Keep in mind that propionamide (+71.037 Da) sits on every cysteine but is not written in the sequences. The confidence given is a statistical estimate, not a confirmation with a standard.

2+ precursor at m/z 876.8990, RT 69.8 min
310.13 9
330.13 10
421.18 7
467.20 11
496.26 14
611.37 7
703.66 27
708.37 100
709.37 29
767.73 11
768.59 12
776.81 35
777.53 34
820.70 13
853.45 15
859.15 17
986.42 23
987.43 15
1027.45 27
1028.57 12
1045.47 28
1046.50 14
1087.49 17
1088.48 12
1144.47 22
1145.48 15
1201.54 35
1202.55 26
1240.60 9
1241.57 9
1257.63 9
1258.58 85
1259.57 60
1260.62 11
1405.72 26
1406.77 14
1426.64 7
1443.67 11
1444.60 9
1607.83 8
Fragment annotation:
ion	m/z
y2	310.13
y3	496.26
y4	611.37
y5	708.37
y7	986.42
y8	1087.49
y9	1144.47
y10	1201.54
y11	1258.58
y12	1405.72
y12^2+	703.66
y13^2+	776.81
y14^2+	820.70
b10	1045.47
b12	1257.63
b13	1443.67
y6-H2O	853.45
b3-H2O	330.13
b10-H2O	1027.45
b13-NH3	1426.64
a4	467.20
y5 isotope	709.37
y7 isotope	987.43
b10-H2O isotope	1028.57
b10 isotope	1046.50
y8 isotope	1088.48
y9 isotope	1145.48
y10 isotope	1202.55
y11 isotope	1259.57
y12 isotope	1406.77
b13 isotope	1444.60
Proposed peptide: ISFFGGGTDYPDWYK
How sure: almost certain
Modifications: none | Elemental formula: C85H109N17O24 | Explained intensity: 86% | Backbone bonds with an ion: 12 of 14 | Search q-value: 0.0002 | Precursor neutral mass: 1751.783 Da | Order not shown by the fragments: D9-Y10, Y14-K15

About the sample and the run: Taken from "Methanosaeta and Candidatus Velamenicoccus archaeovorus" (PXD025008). Sample details: run type: fraction series; organism: Methanosaeta and Candidatus Velamenicoccus archaeovorus (enrichment culture); material: cells; medium: methanogenic medium with limonene as carbon source; extract: 10 000 S pellet (10kS cells); fraction: gel slice 02. The protease here was trypsin. MS2 spectra: CID, acquired on LTQ Orbitrap Velos. Fragment masses are of low resolution, good to about 0.5 m/z.